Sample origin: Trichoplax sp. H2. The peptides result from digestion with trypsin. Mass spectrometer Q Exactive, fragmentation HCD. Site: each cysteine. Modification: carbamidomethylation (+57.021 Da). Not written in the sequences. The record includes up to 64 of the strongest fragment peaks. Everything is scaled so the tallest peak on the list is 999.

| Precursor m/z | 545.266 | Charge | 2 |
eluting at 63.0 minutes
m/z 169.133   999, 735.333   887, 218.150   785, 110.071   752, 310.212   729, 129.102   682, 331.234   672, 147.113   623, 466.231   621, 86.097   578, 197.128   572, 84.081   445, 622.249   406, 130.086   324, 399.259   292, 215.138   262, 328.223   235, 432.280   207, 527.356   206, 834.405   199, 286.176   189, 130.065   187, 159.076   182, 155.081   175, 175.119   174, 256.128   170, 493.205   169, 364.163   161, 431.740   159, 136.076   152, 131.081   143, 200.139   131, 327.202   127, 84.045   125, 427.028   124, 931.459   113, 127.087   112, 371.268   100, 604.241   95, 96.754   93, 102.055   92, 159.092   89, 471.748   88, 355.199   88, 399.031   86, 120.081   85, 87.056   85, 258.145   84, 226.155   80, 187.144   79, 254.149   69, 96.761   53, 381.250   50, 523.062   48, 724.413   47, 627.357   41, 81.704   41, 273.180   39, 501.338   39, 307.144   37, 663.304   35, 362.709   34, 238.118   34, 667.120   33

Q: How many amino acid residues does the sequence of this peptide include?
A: Length: 10 residues.

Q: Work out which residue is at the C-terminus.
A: K, lysine.

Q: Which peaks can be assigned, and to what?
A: 147.113 is y1 +K | 307.144 is y2 +C | 364.163 is y3 +G | 493.205 is y4 +E | 622.249 is y5 +E | 735.333 is y6 +L | 834.405 is y7 +V | 931.459 is y8 +P | 466.231 is y8++ | 159.076 is b2 +TG | 256.128 is b3 +P | 355.199 is b4 +V | 129.102 is y1-H2O | 130.086 is y1-NH3 | 604.241 is y5-H2O | 238.118 is b3-H2O | 131.081 is a2 | 327.202 is a4 | 254.149 is int GPV | 310.212 is int PVL | 84.045 is Imm-E-H2O | 84.081 is Imm-K-NH3 | 86.097 is Imm-L/I | 102.055 is Imm-E

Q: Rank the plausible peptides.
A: TGPVLEEGCK (prob. 99%)

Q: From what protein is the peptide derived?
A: Succinate dehydrogenase [ubiquinone] flavoprotein subunit, mitochondrial (TRIADDRAFT_38520, B3SD21, Trichoplax adhaerens), residues 452 to 461.

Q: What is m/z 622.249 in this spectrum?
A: The peak at m/z 622.249 comes from y5, that is, the last 5 residues (EEGCK), charge 1+.

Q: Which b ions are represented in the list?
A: b2, b3 and b4.

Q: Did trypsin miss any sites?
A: None.